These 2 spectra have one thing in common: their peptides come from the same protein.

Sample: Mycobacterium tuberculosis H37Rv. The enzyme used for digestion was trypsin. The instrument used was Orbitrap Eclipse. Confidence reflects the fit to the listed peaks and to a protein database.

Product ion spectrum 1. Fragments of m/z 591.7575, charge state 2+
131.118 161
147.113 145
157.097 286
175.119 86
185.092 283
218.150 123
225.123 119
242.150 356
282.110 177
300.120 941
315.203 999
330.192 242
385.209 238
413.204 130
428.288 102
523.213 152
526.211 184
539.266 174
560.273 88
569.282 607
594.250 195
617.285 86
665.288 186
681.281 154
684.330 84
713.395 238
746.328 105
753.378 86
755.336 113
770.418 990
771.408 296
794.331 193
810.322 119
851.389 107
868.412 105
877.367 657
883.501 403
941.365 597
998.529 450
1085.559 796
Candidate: IQM[+15.9949]EAAGMC[+57.0215]R
Assignment confidence: very strong, 99%
Peak assignments:
131.118 161 n/a
147.113 145 n/a
157.097 286 n/a
175.119 86 y1+
185.092 283 n/a
218.150 123 n/a
225.123 119 b2-NH3+
242.150 356 b2+
282.110 177 n/a
300.120 941 n/a
315.203 999 n/a
330.192 242 n/a
385.209 238 n/a
413.204 130 n/a
428.288 102 n/a
523.213 152 y4+
526.211 184 y9-H2O++
539.266 174 n/a
560.273 88 n/a
569.282 607 n/a
594.250 195 y5+
617.285 86 n/a
665.288 186 y6+
681.281 154 n/a
684.330 84 n/a
713.395 238 n/a
746.328 105 n/a
753.378 86 n/a
755.336 113 n/a
770.418 990 n/a
771.408 296 n/a
794.331 193 y7+
810.322 119 n/a
851.389 107 n/a
868.412 105 n/a
877.367 657 y8-CH4SO+
883.501 403 n/a
941.365 597 y8+
998.529 450 n/a
1085.559 796 n/a

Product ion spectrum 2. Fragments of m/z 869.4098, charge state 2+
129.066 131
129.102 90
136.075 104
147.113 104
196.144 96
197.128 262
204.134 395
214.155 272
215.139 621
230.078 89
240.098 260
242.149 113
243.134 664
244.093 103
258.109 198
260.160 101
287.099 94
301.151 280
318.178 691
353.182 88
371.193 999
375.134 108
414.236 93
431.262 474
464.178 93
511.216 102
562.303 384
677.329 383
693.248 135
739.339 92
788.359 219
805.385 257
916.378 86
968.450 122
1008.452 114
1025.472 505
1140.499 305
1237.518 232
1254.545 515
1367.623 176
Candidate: LEQINDGYQDMLNGK
Assignment confidence: very strong, 99%
Peak assignments:
129.066 131 n/a
129.102 90 y1-H2O+
136.075 104 imm. Y
147.113 104 y1+
196.144 96 n/a
197.128 262 n/a
204.134 395 y2+
214.155 272 int QI-CO
215.139 621 a2+
230.078 89 int ND
240.098 260 int EQ-H2O
242.149 113 int QI
243.134 664 b2+
244.093 103 int QD
258.109 198 int EQ
260.160 101 n/a
287.099 94 int NDG
301.151 280 y3-NH3+
318.178 691 y3+
353.182 88 b3-H2O+
371.193 999 b3+
375.134 108 int QDM
414.236 93 y4-NH3+
431.262 474 y4+
464.178 93 int DGYQ
511.216 102 n/a
562.303 384 y5+
677.329 383 y6+
693.248 135 n/a
739.339 92 y13-H2O++
788.359 219 y7-NH3+
805.385 257 y7+
916.378 86 n/a
968.450 122 y8+
1008.452 114 y9-NH3+
1025.472 505 y9+
1140.499 305 y10+
1237.518 232 y11-NH3+
1254.545 515 y11+
1367.623 176 y12+

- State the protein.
  Alcohol dehydrogenase B (adhB, P9WQC7).

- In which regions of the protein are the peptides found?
  IQMEAAGMCR (32-41), LEQINDGYQDMLNGK (348-362).

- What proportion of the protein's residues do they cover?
  25 of 375 residues covered (7%).